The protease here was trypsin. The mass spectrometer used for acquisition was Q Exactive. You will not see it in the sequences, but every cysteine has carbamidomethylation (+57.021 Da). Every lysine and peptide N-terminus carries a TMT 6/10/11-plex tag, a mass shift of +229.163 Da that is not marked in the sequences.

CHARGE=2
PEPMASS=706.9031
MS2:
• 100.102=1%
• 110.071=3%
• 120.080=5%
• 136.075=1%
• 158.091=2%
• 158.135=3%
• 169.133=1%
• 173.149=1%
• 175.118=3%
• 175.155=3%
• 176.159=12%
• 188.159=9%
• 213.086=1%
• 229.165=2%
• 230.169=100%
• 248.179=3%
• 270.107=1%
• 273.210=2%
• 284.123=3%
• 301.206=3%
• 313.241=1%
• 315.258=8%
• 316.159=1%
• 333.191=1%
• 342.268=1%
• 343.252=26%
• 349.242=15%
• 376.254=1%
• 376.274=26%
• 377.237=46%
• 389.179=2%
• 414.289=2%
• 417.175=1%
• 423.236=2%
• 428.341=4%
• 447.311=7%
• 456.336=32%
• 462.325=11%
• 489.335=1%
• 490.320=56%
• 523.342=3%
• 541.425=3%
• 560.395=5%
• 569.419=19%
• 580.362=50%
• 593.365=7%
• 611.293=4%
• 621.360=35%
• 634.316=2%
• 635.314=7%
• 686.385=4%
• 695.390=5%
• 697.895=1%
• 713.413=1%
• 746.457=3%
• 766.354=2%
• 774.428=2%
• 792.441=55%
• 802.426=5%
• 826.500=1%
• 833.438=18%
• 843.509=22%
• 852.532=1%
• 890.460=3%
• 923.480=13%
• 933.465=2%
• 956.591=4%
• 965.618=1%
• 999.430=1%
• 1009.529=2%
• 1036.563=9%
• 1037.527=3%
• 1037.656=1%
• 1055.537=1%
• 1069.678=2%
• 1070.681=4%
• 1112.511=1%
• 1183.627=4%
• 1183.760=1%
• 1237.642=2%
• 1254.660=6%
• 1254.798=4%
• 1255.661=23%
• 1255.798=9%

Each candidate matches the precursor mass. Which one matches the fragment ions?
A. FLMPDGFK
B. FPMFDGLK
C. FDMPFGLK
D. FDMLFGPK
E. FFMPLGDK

Answer: A
For the b and y ions, the match counts are 13 for A, 4 for B, 4 for C, 4 for D and 4 for E.

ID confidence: firm
Labelled peaks: [(120.080, "F immonium"), (213.086, "int(PD)"), (230.169, "cleaved tag"), (270.107, "int(PDG)"), (349.242, "a1"), (376.274, "y1"), (377.237, "b1"), (417.175, "int(PDGF)"), (462.325, "a2"), (490.320, "b2"), (523.342, "y2"), (580.362, "y3"), (593.365, "a3"), (621.360, "b3"), (695.390, "y4"), (697.895, "precursor-H2O(2+)"), (774.428, "y5-H2O"), (792.441, "y5"), (833.438, "b5"), (890.460, "b6"), (923.480, "y6"), (1009.529, "a7"), (1036.563, "y7"), (1037.527, "b7")]